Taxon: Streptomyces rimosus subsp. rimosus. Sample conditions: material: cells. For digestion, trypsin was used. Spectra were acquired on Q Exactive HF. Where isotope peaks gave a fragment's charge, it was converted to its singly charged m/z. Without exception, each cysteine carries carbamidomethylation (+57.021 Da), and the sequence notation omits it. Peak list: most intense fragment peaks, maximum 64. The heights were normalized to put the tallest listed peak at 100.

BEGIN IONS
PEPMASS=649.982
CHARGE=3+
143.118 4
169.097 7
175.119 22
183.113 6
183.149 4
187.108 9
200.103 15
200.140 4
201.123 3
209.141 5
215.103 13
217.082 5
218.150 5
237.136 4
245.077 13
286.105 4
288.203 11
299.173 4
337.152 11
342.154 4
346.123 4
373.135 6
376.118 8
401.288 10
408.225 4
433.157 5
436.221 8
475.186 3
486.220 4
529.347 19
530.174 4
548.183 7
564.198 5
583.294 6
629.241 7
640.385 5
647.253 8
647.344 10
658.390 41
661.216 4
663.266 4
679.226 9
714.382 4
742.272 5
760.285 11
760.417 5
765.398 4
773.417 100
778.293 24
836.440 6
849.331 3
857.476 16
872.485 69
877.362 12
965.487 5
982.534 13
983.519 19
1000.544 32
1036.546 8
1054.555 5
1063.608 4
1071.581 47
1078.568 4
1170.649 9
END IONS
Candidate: VDSTDEMVAQVDEQLLR
Estimated probability: 0.99
Explained intensity: 75% | Cleavages seen: 12 of 16 | Species: Streptomyces rimosus | Neutral mass: 1946.924 Da
Explained peaks: y_1 at 175.119 | y_2 at 288.203 | y_3 at 401.288 | y_4 at 529.347 | y_5 at 658.390 | y_6 at 773.417 | y_7 at 872.485 | y_8 at 1000.544 | y_9 at 1071.581 | y_10 at 1170.649 | b_2 at 215.103 | b_6 at 647.253 | b_7 at 778.293 | b_8 at 877.362 | y_5-H2O at 640.385 | y_8-H2O at 982.534 | y_8-NH3 at 983.519 | y_9-NH3 at 1054.555 | b_6-H2O at 629.241 | b_7-H2O at 760.285 | a_2 at 187.108 | internal AQ at 200.103 | internal TD at 217.082 | internal DE at 245.077 | internal VAQ at 299.173 | internal TDE at 346.123 | internal DEQ at 373.135 | internal DEM at 376.118 | internal STDE at 433.157 | internal DEMV at 475.186 | internal DEQL at 486.220